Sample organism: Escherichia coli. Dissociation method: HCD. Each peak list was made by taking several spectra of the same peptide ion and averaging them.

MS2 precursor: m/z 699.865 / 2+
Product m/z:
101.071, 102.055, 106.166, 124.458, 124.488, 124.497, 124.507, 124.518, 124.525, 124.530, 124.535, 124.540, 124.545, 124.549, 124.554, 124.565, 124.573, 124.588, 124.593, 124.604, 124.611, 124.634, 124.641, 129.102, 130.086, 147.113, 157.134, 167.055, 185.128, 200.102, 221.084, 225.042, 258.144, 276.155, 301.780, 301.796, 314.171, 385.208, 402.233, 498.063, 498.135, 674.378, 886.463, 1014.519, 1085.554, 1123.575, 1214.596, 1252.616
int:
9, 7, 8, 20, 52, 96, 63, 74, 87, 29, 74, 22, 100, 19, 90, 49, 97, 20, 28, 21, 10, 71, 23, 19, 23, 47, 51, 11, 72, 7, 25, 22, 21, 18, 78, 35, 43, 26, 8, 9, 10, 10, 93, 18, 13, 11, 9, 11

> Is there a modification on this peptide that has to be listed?
No, there is none to report.

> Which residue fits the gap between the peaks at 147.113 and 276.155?
Observed 129.042, residue mass 129.043, matched to glutamate (E).

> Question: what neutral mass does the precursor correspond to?
1397.715 Da, where the mass equals 2 times (m/z − 1.00728).

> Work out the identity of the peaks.
886.463: y7; 185.128: b2; 157.134: a2; 147.113: y1; 314.171: b3; 385.208: b4; 130.086: y1-NH3; 258.144: y2-H2O; 129.102: y1-H2O; 276.155: y2; 1014.519: y8; 1085.554: y9; 1123.575: b10; 1252.616: b11; 674.378: y5; 1214.596: y10; 101.071: imm(Q); 102.055: imm(E)

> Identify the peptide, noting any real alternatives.
1. LAEAQPDREIEK - 0.99

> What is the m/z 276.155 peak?
The ion y2 gives the peak at m/z 276.155; it corresponds to the last 2 residues (EK), charge 1+.

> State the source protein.
Glycine--tRNA ligase beta subunit (glyS, P00961), residues 61 to 72.

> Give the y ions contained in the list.
y1, y2, y5, y7, y8, y9 and y10.